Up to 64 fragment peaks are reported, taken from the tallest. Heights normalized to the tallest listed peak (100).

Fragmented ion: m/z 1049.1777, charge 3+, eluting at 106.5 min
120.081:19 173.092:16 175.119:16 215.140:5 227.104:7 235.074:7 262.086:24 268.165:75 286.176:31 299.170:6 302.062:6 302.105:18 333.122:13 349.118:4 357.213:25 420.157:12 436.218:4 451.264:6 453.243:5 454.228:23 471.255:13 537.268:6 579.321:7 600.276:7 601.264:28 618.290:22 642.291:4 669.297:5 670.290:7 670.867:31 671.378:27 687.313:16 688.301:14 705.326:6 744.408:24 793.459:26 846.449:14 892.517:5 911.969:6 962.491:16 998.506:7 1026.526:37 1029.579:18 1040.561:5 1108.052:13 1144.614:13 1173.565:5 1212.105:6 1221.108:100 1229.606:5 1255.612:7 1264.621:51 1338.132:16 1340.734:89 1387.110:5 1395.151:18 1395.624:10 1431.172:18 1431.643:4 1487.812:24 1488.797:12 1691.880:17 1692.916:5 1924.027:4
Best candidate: ATIANM(ox)SPEYGATMGFFPVDHVTLQYLR (0.99)
Modifications: oxidation on M6
Molecular formula: C142H213N35O42S2
Intensity explained: 86%
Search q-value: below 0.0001
Protein match: Aconitate hydratase 1 (ACO1, Q42560)
Position in protein: 298-325
Protein's organism: Arabidopsis thaliana
Neutral mass: 3144.511 Da
Order not shown by the fragments: A1-T2, P8-E9, G11-A12, G15-F16, P18-V19, T23-L24, Y26-L27
Ions assigned:
120.081 19 imm F
173.092 16 b2
175.119 16 y1
215.140 5 int(TI)
227.104 7 int(PE)
235.074 7 int(M(ox)S)
262.086 24 int(NM(ox))
268.165 75 b3-H2O
286.176 31 b3
299.170 6 int(IAN)
302.062 6 n/a
302.105 18 n/a
333.122 13 int(ANM(ox))
349.118 4 int(NM(ox)S)
357.213 25 b4
420.157 12 int(ANM(ox)S)
436.218 4 n/a
451.264 6 y3
453.243 5 b5-H2O
454.228 23 b5-NH3
471.255 13 b5
537.268 6 n/a
579.321 7 y4
600.276 7 b6-H2O
601.264 28 b6-NH3
618.290 22 b6
642.291 4 n/a
669.297 5 n/a
670.290 7 n/a
670.867 31 y11^2+
671.378 27 n/a
687.313 16 b7-H2O
688.301 14 b7-NH3
705.326 6 b7
744.408 24 y12^2+
793.459 26 y6
846.449 14 y14^2+
892.517 5 y7
911.969 6 y15^2+
962.491 16 y16^2+
998.506 7 n/a
1026.526 37 y18^2+
1029.579 18 y8
1040.561 5 n/a
1108.052 13 y19^2+
1144.614 13 y9
1173.565 5 n/a
1212.105 6 y21-H2O^2+
1221.108 100 y21^2+
1229.606 5 n/a
1255.612 7 y22-H2O^2+
1264.621 51 y22^2+
1338.132 16 y23^2+
1340.734 89 y11
1387.110 5 n/a
1395.151 18 y24^2+
1395.624 10 n/a
1431.172 18 n/a
1431.643 4 n/a
1487.812 24 y12
1488.797 12 n/a
1691.880 17 y14
1692.916 5 n/a
1924.027 4 n/a

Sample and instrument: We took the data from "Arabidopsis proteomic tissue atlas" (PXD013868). The sample derives from Arabidopsis thaliana. Sample conditions: strain: Columbia-0; genotype: wild type. The peptides come from proteins digested with trypsin. Run on Q Exactive HF, fragmented with HCD.